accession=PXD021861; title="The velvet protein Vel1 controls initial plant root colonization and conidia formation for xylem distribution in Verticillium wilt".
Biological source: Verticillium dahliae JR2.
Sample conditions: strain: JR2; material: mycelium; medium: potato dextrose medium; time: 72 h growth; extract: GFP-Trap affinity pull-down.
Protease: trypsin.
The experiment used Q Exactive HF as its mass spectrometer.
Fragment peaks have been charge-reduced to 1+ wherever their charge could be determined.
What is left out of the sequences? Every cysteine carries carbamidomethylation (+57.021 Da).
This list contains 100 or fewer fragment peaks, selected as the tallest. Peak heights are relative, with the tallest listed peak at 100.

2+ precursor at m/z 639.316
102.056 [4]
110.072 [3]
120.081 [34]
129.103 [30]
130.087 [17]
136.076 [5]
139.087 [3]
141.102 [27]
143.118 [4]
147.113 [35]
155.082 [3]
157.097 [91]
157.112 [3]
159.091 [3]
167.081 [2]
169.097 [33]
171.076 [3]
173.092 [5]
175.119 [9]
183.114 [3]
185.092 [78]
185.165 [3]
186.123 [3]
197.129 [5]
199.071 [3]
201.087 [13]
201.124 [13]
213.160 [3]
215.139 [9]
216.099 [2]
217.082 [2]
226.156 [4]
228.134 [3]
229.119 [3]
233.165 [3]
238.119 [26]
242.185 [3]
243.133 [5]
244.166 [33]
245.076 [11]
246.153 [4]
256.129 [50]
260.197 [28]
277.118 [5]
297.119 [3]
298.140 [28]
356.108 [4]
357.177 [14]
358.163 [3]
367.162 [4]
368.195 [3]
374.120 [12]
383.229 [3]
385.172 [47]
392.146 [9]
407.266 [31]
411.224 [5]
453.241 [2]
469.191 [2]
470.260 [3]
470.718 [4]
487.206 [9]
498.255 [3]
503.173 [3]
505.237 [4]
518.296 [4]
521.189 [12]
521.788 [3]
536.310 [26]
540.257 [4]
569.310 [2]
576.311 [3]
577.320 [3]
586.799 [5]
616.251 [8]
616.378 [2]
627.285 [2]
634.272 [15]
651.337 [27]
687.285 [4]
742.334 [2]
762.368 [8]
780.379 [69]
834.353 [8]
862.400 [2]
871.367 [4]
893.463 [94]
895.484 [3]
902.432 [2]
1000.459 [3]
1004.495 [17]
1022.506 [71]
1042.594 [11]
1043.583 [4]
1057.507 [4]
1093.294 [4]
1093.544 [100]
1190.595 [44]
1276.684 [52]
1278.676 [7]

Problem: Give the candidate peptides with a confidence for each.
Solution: SPAEIEDEFLK
Certainty: 0.99

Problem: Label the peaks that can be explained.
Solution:
m/z 1093.54: y9
m/z 893.46: y7
m/z 157.10: a2
m/z 185.09: b2
m/z 1022.51: y8
m/z 780.38: y6
m/z 256.13: b3
m/z 385.17: b4
m/z 1190.60: y10
m/z 147.11: y1
m/z 120.08: imm. F
m/z 169.10: int PA
m/z 407.27: y3
m/z 129.10: y1-H2O
m/z 298.14: int PAE
m/z 260.20: y2
m/z 651.34: y5
m/z 141.10: int PA-CO
m/z 536.31: y4
m/z 238.12: b3-H2O
m/z 1004.50: y8-H2O
m/z 130.09: y1-NH3
m/z 357.18: a4
m/z 201.09: int AE
m/z 521.19: int EDEF
m/z 374.12: int EDE
m/z 245.08: int ED
m/z 487.21: int EIED
m/z 215.14: int EI-CO
m/z 392.15: int DEF
m/z 762.37: y6-H2O
m/z 173.09: int AE-CO
m/z 243.13: int EI
m/z 586.80: y10-H2O++
m/z 277.12: int EF
m/z 411.22: int PAEI
m/z 871.37: b8
m/z 102.06: imm. E
m/z 367.16: b4-H2O
m/z 356.11: int EDE-H2O
m/z 518.30: y4-H2O
m/z 498.26: b5
m/z 358.16: int IED
m/z 470.26: a5
m/z 242.19: y2-H2O
m/z 228.13: a3
m/z 742.33: b7
m/z 217.08: int ED-CO
m/z 167.08: b2-H2O